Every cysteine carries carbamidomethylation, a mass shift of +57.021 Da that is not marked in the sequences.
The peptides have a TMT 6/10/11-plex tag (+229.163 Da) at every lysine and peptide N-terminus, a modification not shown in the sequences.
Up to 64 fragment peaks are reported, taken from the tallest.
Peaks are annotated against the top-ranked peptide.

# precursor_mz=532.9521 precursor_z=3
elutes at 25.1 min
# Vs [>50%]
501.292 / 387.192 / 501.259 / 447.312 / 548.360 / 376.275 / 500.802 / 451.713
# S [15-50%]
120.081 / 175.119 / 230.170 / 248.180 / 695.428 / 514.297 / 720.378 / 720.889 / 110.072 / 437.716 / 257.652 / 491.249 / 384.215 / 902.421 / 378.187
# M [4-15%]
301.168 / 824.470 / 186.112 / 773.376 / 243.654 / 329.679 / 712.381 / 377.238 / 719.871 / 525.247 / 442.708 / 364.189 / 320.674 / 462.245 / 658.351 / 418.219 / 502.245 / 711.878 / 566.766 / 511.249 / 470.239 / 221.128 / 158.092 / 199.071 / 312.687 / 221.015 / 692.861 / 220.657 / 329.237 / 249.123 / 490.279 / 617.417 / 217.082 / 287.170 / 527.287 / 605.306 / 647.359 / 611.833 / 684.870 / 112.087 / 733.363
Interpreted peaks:
imm(H): 110.072
imm(F): 120.081
internal FT-CO: 221.128
intact tag: 230.170
internal FT: 249.123
b2^2+: 257.652
b3^2+: 301.168
b4-H2O^2+: 320.674
b4^2+: 329.679
y1: 376.275
b1: 377.238
b5-H2O^2+: 378.187
b5^2+: 387.192
b6-H2O^2+: 442.708
y2: 447.312
b6^2+: 451.713
b2: 514.297
b7^2+: 525.247
y3: 548.360
b8-H2O^2+: 566.766
b4: 658.351
y4: 695.428
b5: 773.376
y5: 824.470
b6: 902.421
Sequence: FHSGN[+0.9840]EFTAK - near certain, 99%
Modifications: deamidation on N5 | Monoisotopic mass: 1595.8350 Da | Error: -0.3 ppm | Organism: Oceanidesulfovibrio marinus | Measured neutral mass: 1595.834 Da | Residues the ladder does not order: none

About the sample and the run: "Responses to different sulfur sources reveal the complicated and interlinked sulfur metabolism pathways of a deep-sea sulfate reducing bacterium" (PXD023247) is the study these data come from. Species: Oceanidesulfovibrio marinus. Conditions of this sample: run type: fraction series; strain: CS1; material: cells. Enzyme used for proteolysis: trypsin. Acquisition: HCD on Q Exactive Plus.